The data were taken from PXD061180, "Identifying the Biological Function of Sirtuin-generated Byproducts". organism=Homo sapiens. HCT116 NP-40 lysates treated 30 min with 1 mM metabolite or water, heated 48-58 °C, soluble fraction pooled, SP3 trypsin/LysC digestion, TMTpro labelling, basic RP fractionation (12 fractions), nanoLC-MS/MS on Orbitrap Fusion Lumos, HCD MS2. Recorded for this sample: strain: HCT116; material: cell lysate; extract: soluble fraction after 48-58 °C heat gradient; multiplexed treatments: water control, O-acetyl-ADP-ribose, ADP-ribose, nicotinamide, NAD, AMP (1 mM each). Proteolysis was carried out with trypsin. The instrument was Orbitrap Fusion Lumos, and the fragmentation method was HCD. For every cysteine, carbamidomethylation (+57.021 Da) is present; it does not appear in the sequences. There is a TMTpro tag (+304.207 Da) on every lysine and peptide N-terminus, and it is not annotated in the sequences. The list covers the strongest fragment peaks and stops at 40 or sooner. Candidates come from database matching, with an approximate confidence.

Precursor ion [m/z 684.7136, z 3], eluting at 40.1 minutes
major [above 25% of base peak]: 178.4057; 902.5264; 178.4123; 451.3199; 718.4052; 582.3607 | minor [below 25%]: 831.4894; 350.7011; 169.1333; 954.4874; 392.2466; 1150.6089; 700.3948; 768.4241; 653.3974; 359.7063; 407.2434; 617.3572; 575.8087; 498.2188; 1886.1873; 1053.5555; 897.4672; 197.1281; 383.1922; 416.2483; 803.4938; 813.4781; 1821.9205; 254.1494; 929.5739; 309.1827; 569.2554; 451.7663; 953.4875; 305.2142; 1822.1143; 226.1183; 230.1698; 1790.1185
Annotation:
451.3199: y1
582.3607: y2
653.3974: y3
768.4241: y4
897.4672: y5
954.4874: y6
1053.5555: y7
1150.6089: y8
575.8087: y8++
392.2466: b1
617.3572: b3
718.4052: b4
831.4894: b5
902.5264: b6
700.3948: b4-H2O
813.4781: b5-H2O
803.4938: a5
169.1333: PV-CO internal
197.1281: PV internal
226.1183: PQ internal
254.1494: PVG internal
383.1922: PVGE internal
498.2188: PVGED internal
569.2554: PVGEDA internal
305.2142: cleaved tag
Possible sequences:
1) SPQTLAPVGEDAMK	0.99
Calculated mass: 2051.1218 Da | Backbone bonds with an ion: 12 of 13 | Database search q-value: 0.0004 | Source protein: Symplekin (SYMPK, Q92797) | Residues: 1243-1256 | Organism: Homo sapiens | Observed mass: 2051.119 Da